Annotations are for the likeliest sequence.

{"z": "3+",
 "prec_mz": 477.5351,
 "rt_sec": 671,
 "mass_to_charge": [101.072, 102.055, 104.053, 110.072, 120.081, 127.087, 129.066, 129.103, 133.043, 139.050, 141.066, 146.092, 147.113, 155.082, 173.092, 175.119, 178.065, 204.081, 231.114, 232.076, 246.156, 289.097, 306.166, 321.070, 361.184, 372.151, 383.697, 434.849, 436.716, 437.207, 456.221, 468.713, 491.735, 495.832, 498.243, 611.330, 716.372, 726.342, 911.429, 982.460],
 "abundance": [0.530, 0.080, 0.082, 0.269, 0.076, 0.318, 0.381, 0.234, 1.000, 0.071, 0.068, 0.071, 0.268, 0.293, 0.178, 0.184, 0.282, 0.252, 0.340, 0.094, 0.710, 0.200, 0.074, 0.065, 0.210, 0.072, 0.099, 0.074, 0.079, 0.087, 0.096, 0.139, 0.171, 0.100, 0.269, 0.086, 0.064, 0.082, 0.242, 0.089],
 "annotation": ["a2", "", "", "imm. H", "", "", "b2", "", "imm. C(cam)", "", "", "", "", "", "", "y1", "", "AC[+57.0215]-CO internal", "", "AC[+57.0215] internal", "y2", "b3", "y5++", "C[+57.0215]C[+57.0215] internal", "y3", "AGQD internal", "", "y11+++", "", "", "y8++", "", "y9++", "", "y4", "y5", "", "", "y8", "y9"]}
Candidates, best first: {"GAC[+57.0215]C[+57.0215]AGQDIHDAR": "very strong"}
Mods: carbamidomethylation on C3 and carbamidomethylation on C4 | Molecular formula: C54H87N21O21S2 | Calculated monoisotopic mass: 1429.5827 Da | Mass error: +0.6 ppm | Cleavages seen: 9 of 12 | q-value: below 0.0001 | From protein: tRNA-specific 2-thiouridylase MnmA (mnmA, A1B9H0) | Neutral mass: 1429.583 Da | Stretches of unproven order: G1-A2, G6-D8

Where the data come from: In terms of species, the sample is from Paracoccus denitrificans PD1222. Peptides were produced with trypsin as the protease. Acquisition was done on Q Exactive.